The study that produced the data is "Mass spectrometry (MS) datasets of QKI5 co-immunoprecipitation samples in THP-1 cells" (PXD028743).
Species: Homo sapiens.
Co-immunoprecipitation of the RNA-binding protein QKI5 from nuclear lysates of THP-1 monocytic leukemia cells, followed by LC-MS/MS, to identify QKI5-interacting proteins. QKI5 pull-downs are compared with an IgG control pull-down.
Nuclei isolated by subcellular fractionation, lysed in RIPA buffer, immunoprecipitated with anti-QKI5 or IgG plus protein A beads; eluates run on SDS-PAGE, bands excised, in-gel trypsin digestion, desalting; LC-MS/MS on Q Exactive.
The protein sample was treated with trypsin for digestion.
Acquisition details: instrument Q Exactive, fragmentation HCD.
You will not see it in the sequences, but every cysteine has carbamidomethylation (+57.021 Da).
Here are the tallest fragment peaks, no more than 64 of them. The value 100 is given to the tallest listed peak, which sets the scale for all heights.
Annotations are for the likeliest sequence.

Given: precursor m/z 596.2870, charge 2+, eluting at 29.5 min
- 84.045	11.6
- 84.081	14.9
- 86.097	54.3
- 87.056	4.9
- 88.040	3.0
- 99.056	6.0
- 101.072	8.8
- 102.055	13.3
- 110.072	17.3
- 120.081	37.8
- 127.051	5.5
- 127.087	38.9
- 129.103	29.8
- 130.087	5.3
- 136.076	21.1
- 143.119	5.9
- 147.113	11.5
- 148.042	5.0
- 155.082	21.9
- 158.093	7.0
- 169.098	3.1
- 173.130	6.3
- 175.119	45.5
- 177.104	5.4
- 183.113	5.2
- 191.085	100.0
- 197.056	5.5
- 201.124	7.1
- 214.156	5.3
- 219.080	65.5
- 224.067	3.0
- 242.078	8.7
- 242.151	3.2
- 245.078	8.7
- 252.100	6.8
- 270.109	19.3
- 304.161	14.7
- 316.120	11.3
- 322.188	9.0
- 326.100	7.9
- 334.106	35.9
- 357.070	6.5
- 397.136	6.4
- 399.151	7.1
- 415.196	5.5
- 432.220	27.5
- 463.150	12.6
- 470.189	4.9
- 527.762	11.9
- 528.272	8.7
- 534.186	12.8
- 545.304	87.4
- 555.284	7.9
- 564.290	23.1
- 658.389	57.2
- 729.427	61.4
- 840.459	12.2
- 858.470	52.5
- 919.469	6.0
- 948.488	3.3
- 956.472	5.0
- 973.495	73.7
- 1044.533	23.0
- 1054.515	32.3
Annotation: 175.119 y1 +R; 304.161 y2 +E; 432.220 y3 +Q; 545.304 y4 +L; 658.389 y5 +I; 729.427 y6 +A; 858.470 y7 +E; 973.495 y8 +D; 1044.533 y9 +A; 219.080 b2 +M[Oxidation]A; 334.106 b3 +D; 463.150 b4 +E; 534.186 b5 +A; 158.093 y1-NH3; 415.196 y3-NH3; 840.459 y7-H2O; 956.472 y8-NH3; 155.082 b2-CH4SO; 270.109 b3-CH4SO; 399.151 b4-CH4SO; 470.189 b5-CH4SO; 191.085 a2; 564.290 p-CH4SO++; 214.156 int(LQ-CO); 242.151 int(LQ); 245.078 int(DE); 84.045 immonium E-H2O; 86.097 immonium L/I; 88.040 immonium D; 101.072 immonium Q; 102.055 immonium E
Sequence: M[Oxidation]ADEAILQER
Certainty: 0.99
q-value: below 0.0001; Protein match: Nuclear receptor coactivator 5 (NCOA5, Q9HCD5); Observed mass: 1190.559 Da; Order taken from the database: none